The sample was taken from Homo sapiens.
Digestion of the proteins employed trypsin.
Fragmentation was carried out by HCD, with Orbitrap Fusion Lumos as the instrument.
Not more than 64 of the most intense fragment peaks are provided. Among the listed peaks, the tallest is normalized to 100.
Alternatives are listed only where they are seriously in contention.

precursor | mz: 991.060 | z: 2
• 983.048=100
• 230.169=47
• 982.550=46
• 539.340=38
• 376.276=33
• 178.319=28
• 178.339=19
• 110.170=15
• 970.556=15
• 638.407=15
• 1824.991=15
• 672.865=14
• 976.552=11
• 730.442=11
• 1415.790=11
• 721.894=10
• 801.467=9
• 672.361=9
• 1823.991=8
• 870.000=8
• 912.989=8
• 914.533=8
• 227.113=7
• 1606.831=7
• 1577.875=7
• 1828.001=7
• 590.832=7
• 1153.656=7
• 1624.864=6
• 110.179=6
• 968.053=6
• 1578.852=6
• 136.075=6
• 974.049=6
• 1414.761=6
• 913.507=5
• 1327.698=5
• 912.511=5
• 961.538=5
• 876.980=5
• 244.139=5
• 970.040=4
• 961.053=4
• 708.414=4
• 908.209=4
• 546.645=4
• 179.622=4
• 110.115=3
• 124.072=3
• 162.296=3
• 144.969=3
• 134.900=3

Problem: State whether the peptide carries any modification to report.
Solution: Reportable modification: yes; a TMT 6/10/11-plex tag on K3 and a TMT 6/10/11-plex tag on K12.

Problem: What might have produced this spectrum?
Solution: SRK(+229.16)ESYSIYVYK(+229.16)
Match confidence: 99%

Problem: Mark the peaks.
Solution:
983.048 p-NH3^2+ M+1
230.169 cleaved tag
982.550 p-NH3^2+
539.340 y2
376.276 y1
638.407 y3
672.865 b9^2+ M+1
730.442 b4
721.894 b10^2+
801.467 y4
672.361 b9^2+
227.113 b2-NH3
590.832 b8^2+
136.075 immonium Y
244.139 b2

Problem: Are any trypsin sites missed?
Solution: The number of missed sites is 2: after R2 and K3.